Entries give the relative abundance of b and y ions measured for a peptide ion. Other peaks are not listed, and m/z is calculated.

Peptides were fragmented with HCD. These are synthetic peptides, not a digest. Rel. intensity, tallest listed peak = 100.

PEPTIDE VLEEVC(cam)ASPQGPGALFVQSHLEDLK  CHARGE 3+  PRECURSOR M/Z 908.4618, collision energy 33
> 147.113;38 y1
> 213.160;100 b2
> 260.197;53 y2
> 342.202;49 b3
> 375.224;19 y3
> 471.245;61 b4
> 504.266;21 y4
> 570.313;8 b5
> 617.350;31 y5
> 754.409;27 y6
> 777.420;15 y14^2
> 801.381;9 b7
> 805.930;27 y15^2
> 841.441;48 y7
> 918.486;79 y17^2
> 962.002;24 y18^2
> 969.500;44 y8
> 997.521;12 y19^2
> 1068.568;47 y9
> 1077.536;14 y20^2
> 1215.637;76 y10
> 1328.721;39 y11
> 1399.758;7 y12
> 1553.832;44 y14
> 1610.854;31 y15
> 1835.965;14 y17

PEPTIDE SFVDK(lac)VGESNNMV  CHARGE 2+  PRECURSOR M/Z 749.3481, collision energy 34
> 118.086;7 y1
> 235.108;100 b2
> 249.127;30 y2
> 334.176;27 b3
> 363.170;5 y3
> 449.203;19 b4
> 632.298;12 y11^2
> 649.319;51 b5
> 748.388;34 b6
> 805.409;11 b7
> 934.452;14 b8
> 1021.484;5 b9
> 1135.527;7 b10
> 1249.570;9 b11

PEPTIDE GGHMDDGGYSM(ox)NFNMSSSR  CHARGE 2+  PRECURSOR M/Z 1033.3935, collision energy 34
> 175.119;14 y1
> 252.109;100 b3
> 262.151;9 y2
> 349.183;12 y3
> 383.150;15 b4
> 436.215;16 y4
> 498.177;16 b5
> 567.255;8 y5
> 613.203;14 b6
> 670.225;6 b7
> 681.298;14 y6
> 727.246;10 b8
> 828.367;5 y7
> 890.310;7 b9
> 942.410;11 y8
> 1176.477;7 y10
> 1453.583;5 y13
> 1683.637;10 y15

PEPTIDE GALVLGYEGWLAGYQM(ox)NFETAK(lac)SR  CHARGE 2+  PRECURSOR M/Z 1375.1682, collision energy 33
> 129.066;3 b2
> 175.119;18 y1
> 242.150;100 b3
> 262.151;21 y2
> 341.218;29 b4
> 454.302;4 b5
> 462.267;18 y3
> 511.324;5 b6
> 533.304;21 y4
> 634.352;29 y5
> 763.394;15 y6
> 910.463;13 y7
> 1024.506;16 y8
> 1046.531;7 b10
> 1171.541;6 y9
> 1299.600;11 y10
> 1519.685;28 y12
> 1590.722;27 y13
> 1703.806;15 y14

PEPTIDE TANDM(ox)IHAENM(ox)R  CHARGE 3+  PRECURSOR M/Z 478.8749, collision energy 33
> 173.092;99 b2
> 175.119;61 y1
> 387.172;67 y6^2
> 436.197;17 y3
> 565.240;24 y4
> 574.745;31 y9^2
> 631.766;54 y10^2
> 636.277;100 y5
> 667.285;18 y11^2
> 773.336;93 y6

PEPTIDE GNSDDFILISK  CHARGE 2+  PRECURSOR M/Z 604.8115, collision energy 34
> 147.113;29 y1
> 172.072;36 b2
> 234.145;100 y2
> 259.104;5 b3
> 347.229;46 y3
> 374.131;3 b4
> 460.313;52 y4
> 489.158;2 b5
> 573.397;24 y5
> 576.301;2 y10^2
> 720.465;22 y6
> 835.492;27 y7
> 950.519;15 y8
> 1037.551;28 y9

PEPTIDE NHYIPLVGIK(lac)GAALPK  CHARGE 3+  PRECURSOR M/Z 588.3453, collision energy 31
> 147.113;79 y1
> 244.166;100 y2
> 250.166;1 y5^2
> 252.109;31 b2
> 313.158;10 b5^2
> 357.250;14 y3
> 369.700;1 b6^2
> 378.734;22 y7^2
> 415.172;45 b3
> 419.235;10 b7^2
> 499.324;9 y5
> 504.287;10 b9^2
> 528.257;72 b4
> 556.345;57 y6
> 604.345;7 b10^2
> 625.309;16 b5
> 632.856;1 b11^2
> 703.893;1 b13^2
> 738.393;56 b6
> 756.461;43 y7
> 756.463;43 y14^2
> 760.435;6 b14^2
> 837.462;22 b7
> 894.483;46 b8
> 926.567;29 y9
> 1007.567;11 b9
> 1138.719;3 y11
> 1207.683;4 b10